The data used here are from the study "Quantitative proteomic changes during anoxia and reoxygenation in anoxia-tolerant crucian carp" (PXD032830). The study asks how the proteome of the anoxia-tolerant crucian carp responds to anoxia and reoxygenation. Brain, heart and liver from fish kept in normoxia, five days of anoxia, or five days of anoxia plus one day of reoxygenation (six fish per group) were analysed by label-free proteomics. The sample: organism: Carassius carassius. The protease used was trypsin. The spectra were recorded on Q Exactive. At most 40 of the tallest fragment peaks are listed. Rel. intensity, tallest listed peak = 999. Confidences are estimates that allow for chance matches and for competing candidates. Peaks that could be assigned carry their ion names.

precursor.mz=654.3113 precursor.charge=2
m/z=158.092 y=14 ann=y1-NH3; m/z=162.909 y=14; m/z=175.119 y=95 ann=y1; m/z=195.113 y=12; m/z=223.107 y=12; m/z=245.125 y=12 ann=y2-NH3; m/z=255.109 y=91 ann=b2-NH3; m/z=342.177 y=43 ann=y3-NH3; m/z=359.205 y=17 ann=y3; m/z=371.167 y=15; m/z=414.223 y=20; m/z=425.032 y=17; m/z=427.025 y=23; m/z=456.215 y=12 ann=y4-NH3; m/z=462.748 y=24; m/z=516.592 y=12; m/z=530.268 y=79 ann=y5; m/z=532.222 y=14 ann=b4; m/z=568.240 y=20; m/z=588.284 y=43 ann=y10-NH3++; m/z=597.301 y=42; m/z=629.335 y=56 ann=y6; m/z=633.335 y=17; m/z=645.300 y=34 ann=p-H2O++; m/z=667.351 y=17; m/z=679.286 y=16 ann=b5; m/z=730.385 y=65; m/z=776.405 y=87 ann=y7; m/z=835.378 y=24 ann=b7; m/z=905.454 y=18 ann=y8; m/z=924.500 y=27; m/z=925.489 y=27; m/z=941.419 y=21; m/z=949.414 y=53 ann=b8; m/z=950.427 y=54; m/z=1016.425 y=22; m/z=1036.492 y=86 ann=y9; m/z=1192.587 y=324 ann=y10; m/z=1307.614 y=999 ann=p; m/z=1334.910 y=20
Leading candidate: DRMEFVGNPSR
Probability correct: 0.99
Calculated mass: 1306.6088 Da
Error: -0.6 ppm
Intensity explained: 82%
Neutral mass: 1306.608 Da
Order not fixed by the main ion series: P9-S10